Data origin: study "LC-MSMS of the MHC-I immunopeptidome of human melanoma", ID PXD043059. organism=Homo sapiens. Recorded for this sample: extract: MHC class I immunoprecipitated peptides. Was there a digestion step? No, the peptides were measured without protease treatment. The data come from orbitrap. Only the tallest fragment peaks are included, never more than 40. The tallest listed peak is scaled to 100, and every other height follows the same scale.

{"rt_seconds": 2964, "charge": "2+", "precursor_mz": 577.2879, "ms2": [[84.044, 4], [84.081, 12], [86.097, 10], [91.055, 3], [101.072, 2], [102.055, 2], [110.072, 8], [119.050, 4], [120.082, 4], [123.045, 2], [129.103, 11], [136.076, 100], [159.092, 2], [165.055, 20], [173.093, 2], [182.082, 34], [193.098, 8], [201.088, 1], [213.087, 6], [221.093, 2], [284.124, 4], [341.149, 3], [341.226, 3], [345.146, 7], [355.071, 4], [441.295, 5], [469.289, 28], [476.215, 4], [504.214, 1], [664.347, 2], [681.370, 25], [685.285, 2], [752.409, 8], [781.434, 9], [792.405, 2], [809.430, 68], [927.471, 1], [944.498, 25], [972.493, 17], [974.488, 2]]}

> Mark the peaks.
ion	m/z
y1 +Y	182.082
y2 +Y	345.146
y6	685.285
b4	469.289
b6 +PD	681.370
b7 +A	752.409
b8 +G	809.430
b9 +Y	972.493
b6-NH3	664.347
b8-NH3	792.405
a4	441.295
a8	781.434
a9	944.498
internal GY-CO	193.098
internal PD	213.087
internal GY	221.093
internal PDA	284.124
internal QPD	341.149
internal PDAGY	504.214
Imm-Q-NH3	84.044
Imm-L/I	86.097
Imm-Q	101.072
Imm-Y	136.076

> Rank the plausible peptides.
RAIQPDAGYY - very strong

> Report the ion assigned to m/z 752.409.
At m/z 752.409 the ion is b7, which denotes the first 7 residues (RAIQPDA), charge 1+.

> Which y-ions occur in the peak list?
y1, y2 and y6.

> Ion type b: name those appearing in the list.
b4, b6, b7, b8 and b9.